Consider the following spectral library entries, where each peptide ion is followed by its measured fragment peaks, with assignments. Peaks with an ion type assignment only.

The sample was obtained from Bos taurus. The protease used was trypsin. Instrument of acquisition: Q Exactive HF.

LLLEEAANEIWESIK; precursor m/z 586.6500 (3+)
	129.103,"18" "y1-H2O"
	130.087,"10" "y1-NH3"
	147.113,"24" "y1"
	159.093,"18" "immonium W"
	199.180,"41" "a2"
	201.124,"10" "int. SI"
	215.140,"12" "int. LE-CO"
	226.082,"11" "int. NE-H2O"
	227.176,"30" "b2"
	243.136,"18" "int. LE"
	244.094,"12" "int. NE"
	316.131,"8" "int. WE"
	347.230,"23" "y3"
	372.177,"9" "int. LEE"
	403.164,"7" "int. WES"
	476.275,"20" "y4"
	662.353,"100" "y5"
	669.373,"11" "b6"
	775.435,"26" "y6"
	904.485,"11" "y7"
	983.517,"11" "b9"
Conf.: 0.99